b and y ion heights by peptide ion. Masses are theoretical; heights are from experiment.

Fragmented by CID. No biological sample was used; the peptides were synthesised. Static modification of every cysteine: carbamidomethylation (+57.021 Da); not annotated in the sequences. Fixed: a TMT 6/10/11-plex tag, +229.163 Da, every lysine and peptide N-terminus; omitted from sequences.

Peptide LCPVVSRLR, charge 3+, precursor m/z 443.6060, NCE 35
	175.119|21 (y1)
	222.656|1 (y3^2+)
	266.172|3 (y4^2+)
	288.203|10 (y2)
	315.706|9 (y5^2+)
	343.254|9 (b1)
	413.767|16 (y7^2+)
	493.782|17 (y8^2+)
	503.285|100 (b2)
	521.307|53 (b7^2+)
	531.336|21 (y4)
	577.849|47 (b8^2+)
	600.338|6 (b3)
	630.405|25 (y5)
	699.406|24 (b4)
	729.473|2 (y6)
	798.474|4 (b5)
	826.526|4 (y7)

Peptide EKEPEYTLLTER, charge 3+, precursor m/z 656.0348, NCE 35
	304.162|1 (y2)
	359.213|17 (b1)
	405.209|5 (y3)
	423.260|100 (b3^2+)
	471.787|6 (b4^2+)
	518.293|9 (y4)
	536.308|59 (b5^2+)
	561.295|5 (y9^2+)
	617.840|22 (b6^2+)
	625.817|2 (y10^2+)
	631.377|9 (y5)
	668.363|35 (b7^2+)
	716.471|23 (b2)
	724.906|66 (b8^2+)
	732.425|15 (y6)
	781.448|38 (b9^2+)
	804.446|23 (y11^2+)
	831.971|16 (b10^2+)
	845.513|11 (b3)
	895.488|40 (y7)
	896.493|51 (b11^2+)
	1024.531|3 (y8)
	1071.609|1 (b5)
	1121.584|60 (y9)
	1250.626|5 (y10)
	1448.804|1 (b8)

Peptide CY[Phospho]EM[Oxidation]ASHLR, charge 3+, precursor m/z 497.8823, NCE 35
	175.119|27 (y1)
	213.135|20 (y3^2+)
	256.651|27 (y4^2+)
	288.203|36 (y2)
	292.169|24 (y5^2+)
	365.687|32 (y6^2+)
	390.201|26 (b1)
	425.262|59 (y3)
	430.208|3 (y7^2+)
	512.294|100 (y4)
	583.331|82 (y5)
	602.722|26 (b7^2+)
	633.231|36 (b2)
	659.264|43 (b8^2+)
	730.366|9 (y6)
	762.273|70 (b3)
	909.309|15 (b4)
	980.346|8 (b5)
	1067.378|1 (b6)

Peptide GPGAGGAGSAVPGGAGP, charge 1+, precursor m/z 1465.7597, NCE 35
	455.225|1 (y6)
	512.303|2 (b4)
	569.324|2 (b5)
	626.346|4 (b6)
	697.383|6 (b7)
	754.405|5 (b8)
	841.437|17 (b9)
	912.474|46 (b10)
	1011.542|100 (b11)
	1165.616|3 (b13)
	1179.575|5 (y16)
	1222.638|5 (b14)
	1293.675|15 (b15)
	1350.696|11 (b16)

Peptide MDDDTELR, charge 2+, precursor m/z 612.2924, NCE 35
	175.119|3 (y1)
	288.203|75 (y2)
	361.211|5 (b1)
	417.246|1 (y3)
	476.238|30 (b2)
	518.293|82 (y4)
	591.265|48 (b3)
	633.320|39 (y5)
	706.292|100 (b4)
	748.347|23 (y6)
	807.339|10 (b5)
	863.374|8 (y7)
	936.382|92 (b6)
	1049.466|15 (b7)

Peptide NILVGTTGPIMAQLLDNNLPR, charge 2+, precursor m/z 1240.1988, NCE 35
	344.213|3 (b1)
	385.256|1 (y3)
	457.297|43 (b2)
	499.299|3 (y4)
	570.381|68 (b3)
	577.320|1 (y10^2+)
	613.342|59 (y5)
	669.450|69 (b4)
	699.382|2 (y12^2+)
	726.471|23 (b5)
	728.369|16 (y6)
	776.419|1 (y14^2+)
	827.519|24 (b6)
	841.453|15 (y7)
	877.467|2 (y16^2+)
	928.567|26 (b7)
	954.537|16 (y8)
	955.512|5 (y18^2+)
	985.588|25 (b8)
	1012.054|5 (y19^2+)
	1068.596|3 (y20^2+)
	1082.595|15 (y9)
	1153.632|26 (y10)
	1195.725|33 (b10)
	1284.673|24 (y11)
	1326.765|12 (b11)
	1397.757|14 (y12)
	1494.810|45 (y13)
	1525.861|15 (b13)
	1551.831|61 (y14)
	1638.945|10 (b14)
	1652.879|43 (y15)
	1752.029|12 (b15)
	1753.927|27 (y16)
	1810.948|100 (y17)
	1867.056|45 (b16)
	1910.016|45 (y18)
	1981.099|3 (b17)

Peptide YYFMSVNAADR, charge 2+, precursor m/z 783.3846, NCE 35
	273.635|6 (y5^2+)
	290.146|2 (y2)
	361.183|4 (y3)
	366.685|7 (y7^2+)
	393.234|76 (b1)
	432.220|9 (y4)
	505.740|6 (y9^2+)
	546.263|23 (y5)
	556.297|70 (b2)
	587.271|4 (y10^2+)
	645.331|19 (y6)
	703.365|74 (b3)
	732.363|49 (y7)
	834.406|57 (b4)
	863.404|55 (y8)
	921.438|51 (b5)
	1010.472|80 (y9)
	1020.506|35 (b6)
	1134.549|27 (b7)
	1173.536|100 (y10)
	1205.586|24 (b8)
	1276.623|12 (b9)
	1391.650|77 (b10)

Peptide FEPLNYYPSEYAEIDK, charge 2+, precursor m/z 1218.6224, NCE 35
	376.276|22 (y1)
	377.239|10 (b1)
	491.303|8 (y2)
	506.281|49 (b2)
	603.334|6 (b3)
	604.387|14 (y3)
	716.418|14 (b4)
	733.429|10 (y4)
	804.466|11 (y5)
	830.461|31 (b5)
	860.917|1 (y12^2+)
	965.985|15 (y14^2+)
	967.530|20 (y6)
	993.524|56 (b6)
	1030.507|1 (y15^2+)
	1096.572|3 (y7)
	1156.588|72 (b7)
	1183.604|8 (y8)
	1253.640|1 (b8)
	1280.657|100 (y9)
	1340.672|2 (b9)
	1443.720|48 (y10)
	1469.715|10 (b10)
	1606.784|17 (y11)
	1632.778|4 (b11)
	1703.815|5 (b12)
	1720.827|11 (y12)
	1832.858|8 (b13)
	1833.911|8 (y13)
	1930.964|34 (y14)
	1945.942|4 (b14)